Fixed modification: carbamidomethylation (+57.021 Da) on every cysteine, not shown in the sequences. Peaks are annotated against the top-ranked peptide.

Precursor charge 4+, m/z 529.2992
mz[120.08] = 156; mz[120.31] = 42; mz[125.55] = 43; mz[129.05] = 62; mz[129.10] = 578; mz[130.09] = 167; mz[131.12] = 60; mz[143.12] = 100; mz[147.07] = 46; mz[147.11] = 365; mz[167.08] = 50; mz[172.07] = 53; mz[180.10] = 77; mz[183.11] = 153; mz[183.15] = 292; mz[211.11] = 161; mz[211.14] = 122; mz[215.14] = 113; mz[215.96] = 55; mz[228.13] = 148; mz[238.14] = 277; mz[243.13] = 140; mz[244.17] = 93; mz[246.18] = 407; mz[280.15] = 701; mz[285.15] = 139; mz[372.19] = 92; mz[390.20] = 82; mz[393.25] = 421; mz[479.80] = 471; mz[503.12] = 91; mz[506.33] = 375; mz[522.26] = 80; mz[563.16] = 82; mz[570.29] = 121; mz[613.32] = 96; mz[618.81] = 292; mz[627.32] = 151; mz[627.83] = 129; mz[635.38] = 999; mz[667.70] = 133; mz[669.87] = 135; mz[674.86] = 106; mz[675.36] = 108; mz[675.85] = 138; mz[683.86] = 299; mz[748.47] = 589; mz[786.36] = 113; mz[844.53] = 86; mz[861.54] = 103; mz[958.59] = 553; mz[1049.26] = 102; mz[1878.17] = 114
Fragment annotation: 147.11: y1 +K, 246.18: y2 +V, 393.25: y3 +F, 506.33: y4 +L, 635.38: y5 +E, 748.47: y6 +I, 861.54: y7 +L, 958.59: y8 +P, 479.80: y8^2, 667.70: y17^3, 228.13: b2 +LN, 285.15: b3 +G, 627.32: b11^2, 683.86: b12^2 +L, 129.10: y1-H2O, 130.09: y1-NH3, 211.11: b2-NH3, 618.81: b11-NH3^2, 674.86: b12-H2O^2, 675.36: b12-NH3^2, 172.07: int(NG), 183.15: int(PL-CO), 211.14: int(PL), 215.14: int(IE-CO), 243.13: int(IE), 390.20: int(ELF), 120.08: immonium F
Candidates:
* LNGLKEEDKEPLIELFVK	almost certain
Elemental formula: C97H160N22O30; Calculated monoisotopic mass: 2113.1671 Da; Error: +0.3 ppm; Bonds covered: 11 of 17; Protein's organism: Homo sapiens; Precursor neutral mass: 2113.168 Da; Residues the ladder does not order: L4-E10

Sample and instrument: This sample is of Homo sapiens origin. The spectra were recorded with HCD fragmentation.